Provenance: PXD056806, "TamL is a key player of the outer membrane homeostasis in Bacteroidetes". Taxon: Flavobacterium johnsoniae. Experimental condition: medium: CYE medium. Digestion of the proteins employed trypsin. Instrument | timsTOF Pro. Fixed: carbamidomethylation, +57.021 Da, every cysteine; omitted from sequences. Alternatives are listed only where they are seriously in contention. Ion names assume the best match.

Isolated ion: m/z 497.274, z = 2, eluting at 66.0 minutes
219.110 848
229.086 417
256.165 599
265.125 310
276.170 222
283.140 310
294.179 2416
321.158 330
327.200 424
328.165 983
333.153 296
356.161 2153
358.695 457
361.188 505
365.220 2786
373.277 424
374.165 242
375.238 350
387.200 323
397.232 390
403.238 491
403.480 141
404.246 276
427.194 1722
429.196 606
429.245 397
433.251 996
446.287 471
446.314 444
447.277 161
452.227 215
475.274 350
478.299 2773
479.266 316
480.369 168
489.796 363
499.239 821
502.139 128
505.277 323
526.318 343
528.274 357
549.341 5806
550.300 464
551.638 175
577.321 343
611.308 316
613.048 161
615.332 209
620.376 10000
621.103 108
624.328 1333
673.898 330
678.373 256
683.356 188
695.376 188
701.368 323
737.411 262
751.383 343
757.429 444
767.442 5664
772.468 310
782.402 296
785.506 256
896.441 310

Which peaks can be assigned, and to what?
219.110 -> internal-FA, 256.165 -> internal-AAL, 276.170 -> y2-H2O, 294.179 -> y2, 327.200 -> internal-AALA, 356.161 -> b3-H2O, 365.220 -> y3, 374.165 -> b3, 387.200 -> internal-PFAA, 427.194 -> b4-H2O, 478.299 -> y4, 549.341 -> y5, 611.308 -> b6-H2O, 620.376 -> y6, 767.442 -> y7

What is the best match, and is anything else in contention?
1) EPFAALAFK, 99%

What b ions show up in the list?
b3.

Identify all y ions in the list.
y2, y3, y4, y5, y6 and y7.

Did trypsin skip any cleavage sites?
None were missed.